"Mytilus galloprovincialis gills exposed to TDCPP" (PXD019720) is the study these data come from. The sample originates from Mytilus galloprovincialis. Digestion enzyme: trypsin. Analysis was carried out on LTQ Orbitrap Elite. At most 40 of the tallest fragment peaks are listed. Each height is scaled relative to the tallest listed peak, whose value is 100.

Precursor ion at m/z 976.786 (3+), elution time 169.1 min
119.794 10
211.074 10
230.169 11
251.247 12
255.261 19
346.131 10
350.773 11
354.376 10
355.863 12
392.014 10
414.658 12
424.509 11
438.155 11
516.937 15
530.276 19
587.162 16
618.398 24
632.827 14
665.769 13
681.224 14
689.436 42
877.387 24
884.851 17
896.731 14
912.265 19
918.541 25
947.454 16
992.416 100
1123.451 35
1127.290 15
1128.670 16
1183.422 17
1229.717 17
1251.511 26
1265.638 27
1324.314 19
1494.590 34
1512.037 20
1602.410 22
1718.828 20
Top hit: (+229.16)-NADMSEDMQQDAVDC(+57.02)ATQALEK(+229.16)
Probability: 90%
Not ruled out: n/a
Modified residues: a TMT 6/10/11-plex tag on the N-terminus, carbamidomethylation on C15 and a TMT 6/10/11-plex tag on K22
Elemental formula: C112[13C]8H196N30[15N]2O46S3
Intensity explained: 45%
Bonds covered: 10 of 21
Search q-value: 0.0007
Peak labels: y3 at 618.398; y4 at 689.436; y6 at 918.541; y9^2 at 632.827; b3 at 530.276; b6 at 877.387; b7 at 992.416; b8 at 1123.451; b9 at 1251.511; b11 at 1494.590; tag ion at 230.169